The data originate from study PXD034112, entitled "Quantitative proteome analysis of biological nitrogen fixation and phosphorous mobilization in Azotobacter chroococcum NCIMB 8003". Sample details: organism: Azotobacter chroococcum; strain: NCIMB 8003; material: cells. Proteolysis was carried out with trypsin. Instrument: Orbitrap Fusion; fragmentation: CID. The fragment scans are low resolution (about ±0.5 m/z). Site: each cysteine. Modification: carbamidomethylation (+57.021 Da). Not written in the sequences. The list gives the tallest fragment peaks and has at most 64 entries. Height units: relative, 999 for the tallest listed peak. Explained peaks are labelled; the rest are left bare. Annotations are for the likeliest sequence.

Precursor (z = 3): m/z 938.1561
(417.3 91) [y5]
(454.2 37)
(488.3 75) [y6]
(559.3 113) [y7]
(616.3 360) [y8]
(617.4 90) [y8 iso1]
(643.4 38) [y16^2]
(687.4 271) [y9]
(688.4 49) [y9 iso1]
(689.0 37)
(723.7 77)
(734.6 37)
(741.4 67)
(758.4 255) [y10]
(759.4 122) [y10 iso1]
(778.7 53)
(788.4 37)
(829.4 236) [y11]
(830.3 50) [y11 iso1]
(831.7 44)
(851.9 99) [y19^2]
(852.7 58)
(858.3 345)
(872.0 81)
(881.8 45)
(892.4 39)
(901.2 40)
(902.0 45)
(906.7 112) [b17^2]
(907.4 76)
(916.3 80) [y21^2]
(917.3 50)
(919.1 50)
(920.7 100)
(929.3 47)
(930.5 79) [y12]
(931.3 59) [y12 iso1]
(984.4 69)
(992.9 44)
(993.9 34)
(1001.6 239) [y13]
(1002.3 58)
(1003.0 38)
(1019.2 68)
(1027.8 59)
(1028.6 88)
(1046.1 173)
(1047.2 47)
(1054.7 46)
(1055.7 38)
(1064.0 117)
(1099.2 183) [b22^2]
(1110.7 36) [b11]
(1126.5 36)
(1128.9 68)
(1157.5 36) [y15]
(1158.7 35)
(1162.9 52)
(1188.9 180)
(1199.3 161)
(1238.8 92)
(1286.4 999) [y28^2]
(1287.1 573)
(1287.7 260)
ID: LKPVGEVCVAGQECKGVATAAAGAAGGGAR
Estimated confidence: 99%
Molecular formula: C116H198N38O39S2; Calculated mass: 2811.4120 Da; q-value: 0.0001